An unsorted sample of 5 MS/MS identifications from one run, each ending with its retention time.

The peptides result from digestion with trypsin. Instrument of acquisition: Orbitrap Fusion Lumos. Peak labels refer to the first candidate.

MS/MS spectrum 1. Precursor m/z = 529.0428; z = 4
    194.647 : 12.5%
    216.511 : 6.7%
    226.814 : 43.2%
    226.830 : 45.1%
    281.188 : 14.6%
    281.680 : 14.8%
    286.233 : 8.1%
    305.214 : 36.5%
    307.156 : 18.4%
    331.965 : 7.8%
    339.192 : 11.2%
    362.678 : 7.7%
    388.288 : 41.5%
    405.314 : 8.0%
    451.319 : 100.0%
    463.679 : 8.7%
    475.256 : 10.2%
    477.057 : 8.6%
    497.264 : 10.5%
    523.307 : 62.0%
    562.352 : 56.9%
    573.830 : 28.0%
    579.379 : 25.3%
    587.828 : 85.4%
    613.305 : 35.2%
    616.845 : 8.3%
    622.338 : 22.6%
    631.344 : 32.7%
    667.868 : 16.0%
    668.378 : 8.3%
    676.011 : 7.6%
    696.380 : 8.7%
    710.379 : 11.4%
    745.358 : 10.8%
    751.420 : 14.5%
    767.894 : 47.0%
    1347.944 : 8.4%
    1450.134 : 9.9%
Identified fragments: 451.319: y1 +K(+304.21); 579.379: y2 +Q; 751.420: y4 +GD; 613.305: b5; 307.156: b5++; 523.307: b6++ +K(+304.21); 587.828: b7++ +E; 631.344: b8++ +S; 710.379: b10++ +TG; 767.894: b11++ +D; 562.352: y2-NH3; 281.680: y2-NH3++; 339.192: y3-NH3++; 622.338: b8-H2O++; 305.214: whole tag
Shortlist:
#1 IRNNDK(+304.21)ESTGDQK(+304.21), probability 99%
RT: 26.0 min

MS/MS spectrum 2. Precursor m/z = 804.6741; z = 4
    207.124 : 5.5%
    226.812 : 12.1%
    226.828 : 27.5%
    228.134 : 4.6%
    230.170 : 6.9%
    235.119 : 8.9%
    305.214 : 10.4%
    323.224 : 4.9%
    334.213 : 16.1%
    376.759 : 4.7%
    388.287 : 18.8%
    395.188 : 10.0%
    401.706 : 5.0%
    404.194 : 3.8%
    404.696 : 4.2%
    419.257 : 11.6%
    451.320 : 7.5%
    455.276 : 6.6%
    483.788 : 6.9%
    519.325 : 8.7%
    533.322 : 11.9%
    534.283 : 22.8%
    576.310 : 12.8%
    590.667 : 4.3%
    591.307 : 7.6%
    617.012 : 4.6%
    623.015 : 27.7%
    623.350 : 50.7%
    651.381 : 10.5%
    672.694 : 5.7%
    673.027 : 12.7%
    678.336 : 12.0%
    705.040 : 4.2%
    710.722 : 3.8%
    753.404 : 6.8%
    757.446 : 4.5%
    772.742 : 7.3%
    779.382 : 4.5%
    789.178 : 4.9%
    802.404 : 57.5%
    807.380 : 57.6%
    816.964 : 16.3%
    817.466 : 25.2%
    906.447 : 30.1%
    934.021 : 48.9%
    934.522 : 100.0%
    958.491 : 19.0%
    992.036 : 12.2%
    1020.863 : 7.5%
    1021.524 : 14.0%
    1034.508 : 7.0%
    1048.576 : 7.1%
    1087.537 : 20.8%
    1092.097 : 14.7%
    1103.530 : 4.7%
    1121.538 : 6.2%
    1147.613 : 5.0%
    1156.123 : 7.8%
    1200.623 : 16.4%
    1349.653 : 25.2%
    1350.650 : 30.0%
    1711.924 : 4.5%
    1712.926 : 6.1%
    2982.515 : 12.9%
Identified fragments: 576.310: y5; 802.404: y7 +PE; 401.706: y7++; 958.491: y9 +GV; 1087.537: y10 +E; 1200.623: y11 +I; 816.964: y12++ +K(+304.21); 590.667: y13+++ +H; 934.021: y14++ +P; 623.015: y14+++; 419.257: b1 +(+304.21)-N; 534.283: b2 +N(+0.98); 591.307: b3 +G; 678.336: b4 +S; 807.380: b5 +E; 906.447: b6 +V; 1034.508: b7 +Q; 1121.538: b8 +S; 1349.653: b10 +LD; 672.694: b13+++ +PHK(+304.21); 753.404: b15+++ +IE; 1103.530: b8-H2O; 779.382: a5; 207.124: int. PH-CO; 228.134: int. VQ; 235.119: int. PH; 305.214: whole tag; 623.350: y14+++ M+1; 673.027: b13+++ M+1; 817.466: y12++ M+1; 934.522: y14++ M+1; 1350.650: b10 M+1
Shortlist:
#1 (+304.21)-NN(+0.98)GSEVQSLDPHK(+304.21)IEGVPESNISR, probability 98%
RT: 59.3 min

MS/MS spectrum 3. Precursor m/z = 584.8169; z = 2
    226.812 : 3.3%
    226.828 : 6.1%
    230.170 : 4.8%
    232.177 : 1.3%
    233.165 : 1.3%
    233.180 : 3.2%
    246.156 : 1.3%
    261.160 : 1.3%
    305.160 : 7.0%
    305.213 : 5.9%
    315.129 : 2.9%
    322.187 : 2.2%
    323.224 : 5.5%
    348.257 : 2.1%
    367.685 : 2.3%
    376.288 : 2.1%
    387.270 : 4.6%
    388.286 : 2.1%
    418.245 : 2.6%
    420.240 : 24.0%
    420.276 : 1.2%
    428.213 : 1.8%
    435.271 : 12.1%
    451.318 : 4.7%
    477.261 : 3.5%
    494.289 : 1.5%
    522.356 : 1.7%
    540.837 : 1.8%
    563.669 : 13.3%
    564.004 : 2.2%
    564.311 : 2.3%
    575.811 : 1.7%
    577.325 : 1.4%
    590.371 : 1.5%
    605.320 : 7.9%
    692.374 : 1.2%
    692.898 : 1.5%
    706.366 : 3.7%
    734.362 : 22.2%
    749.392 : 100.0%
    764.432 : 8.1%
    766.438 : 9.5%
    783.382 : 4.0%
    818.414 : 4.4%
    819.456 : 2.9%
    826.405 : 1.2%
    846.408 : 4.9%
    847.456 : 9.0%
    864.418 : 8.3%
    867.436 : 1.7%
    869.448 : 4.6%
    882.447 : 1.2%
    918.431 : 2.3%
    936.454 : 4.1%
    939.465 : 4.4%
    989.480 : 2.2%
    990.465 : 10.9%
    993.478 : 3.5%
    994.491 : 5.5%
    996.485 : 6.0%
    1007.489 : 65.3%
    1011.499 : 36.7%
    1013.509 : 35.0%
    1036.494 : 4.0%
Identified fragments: 322.187: y2 +FR; 435.271: y3 +L; 564.311: y4 +E; 692.374: y5 +Q; 749.392: y6 +G; 420.240: b1 +(+304.21)-N(+0.98); 477.261: b2 +G; 605.320: b3 +Q; 734.362: b4 +E; 305.160: y2-NH3; 418.245: y3-NH3; 577.325: a3; 706.366: a4; 575.811: prec-H2O++; 315.129: int. GQE; 428.213: int. GQEL; 305.213: whole tag
Shortlist:
#1 (+304.21)-N(+0.98)GQELFR, probability 99%
RT: 52.9 min

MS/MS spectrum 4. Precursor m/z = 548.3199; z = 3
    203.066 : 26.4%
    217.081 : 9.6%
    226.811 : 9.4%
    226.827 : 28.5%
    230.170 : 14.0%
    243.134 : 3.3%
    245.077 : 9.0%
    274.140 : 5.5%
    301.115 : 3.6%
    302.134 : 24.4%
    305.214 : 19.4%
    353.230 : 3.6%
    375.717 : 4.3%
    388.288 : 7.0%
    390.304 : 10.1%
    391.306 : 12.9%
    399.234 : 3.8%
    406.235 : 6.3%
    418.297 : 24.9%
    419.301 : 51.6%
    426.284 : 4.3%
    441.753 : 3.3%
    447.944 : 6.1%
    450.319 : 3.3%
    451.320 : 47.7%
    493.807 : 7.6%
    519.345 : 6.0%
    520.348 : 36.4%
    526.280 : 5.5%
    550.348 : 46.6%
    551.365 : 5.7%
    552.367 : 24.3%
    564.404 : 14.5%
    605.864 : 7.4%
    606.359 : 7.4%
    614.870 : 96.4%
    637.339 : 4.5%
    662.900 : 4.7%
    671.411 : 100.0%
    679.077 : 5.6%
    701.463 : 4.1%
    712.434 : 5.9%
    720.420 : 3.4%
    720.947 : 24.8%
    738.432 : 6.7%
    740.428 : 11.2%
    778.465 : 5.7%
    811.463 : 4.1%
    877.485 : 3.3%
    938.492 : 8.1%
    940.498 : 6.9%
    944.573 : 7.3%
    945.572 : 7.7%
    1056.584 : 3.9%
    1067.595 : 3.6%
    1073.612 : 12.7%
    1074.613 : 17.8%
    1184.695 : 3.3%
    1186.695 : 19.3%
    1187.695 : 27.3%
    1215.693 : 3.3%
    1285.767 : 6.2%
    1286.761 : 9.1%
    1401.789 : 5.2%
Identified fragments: 451.320: y1 +K(+304.21); 564.404: y2 +L; 701.463: y3 +H; 493.807: y5++ +RE; 550.348: y6++ +I; 614.870: y7++ +E; 671.411: y8++ +I; 447.944: y8+++; 720.947: y9++ +V; 778.465: y10++ +D; 203.066: b2 +SD; 302.134: b3 +V; 605.864: y7-H2O++; 606.359: y7-NH3++; 662.900: y8-NH3++; 712.434: y9-NH3++; 274.140: a3; 243.134: int. IE; 399.234: int. EIR; 305.214: whole tag
Shortlist:
#1 SDVIEIREHLK(+304.21), probability 99%
RT: 50.6 min

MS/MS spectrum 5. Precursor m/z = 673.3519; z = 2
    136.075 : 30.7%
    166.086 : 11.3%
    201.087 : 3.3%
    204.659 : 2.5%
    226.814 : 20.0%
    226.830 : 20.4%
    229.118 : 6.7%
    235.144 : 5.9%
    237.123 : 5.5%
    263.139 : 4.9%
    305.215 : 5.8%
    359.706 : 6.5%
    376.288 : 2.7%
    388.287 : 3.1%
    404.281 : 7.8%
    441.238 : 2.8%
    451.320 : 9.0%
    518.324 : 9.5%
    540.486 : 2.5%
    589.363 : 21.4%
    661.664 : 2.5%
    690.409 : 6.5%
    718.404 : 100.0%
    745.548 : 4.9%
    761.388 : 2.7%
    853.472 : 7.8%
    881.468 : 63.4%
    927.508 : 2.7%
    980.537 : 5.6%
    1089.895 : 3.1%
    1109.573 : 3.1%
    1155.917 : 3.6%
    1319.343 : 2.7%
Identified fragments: 166.086: y1 +F; 237.123: y2 +A; 404.281: b1 +(+304.21)-V; 518.324: b2 +N; 589.363: b3 +A; 718.404: b4 +E; 881.468: b5 +Y; 980.537: b6 +V; 1109.573: b7 +E; 376.288: a1; 690.409: a4; 853.472: a5; 201.087: int. AE; 229.118: int. VE; 235.144: int. YV-CO; 263.139: int. YV; 136.075: immonium Y; 305.215: whole tag
Shortlist:
#1 (+304.21)-VNAEYVEAF, probability 99%
RT: 75.8 min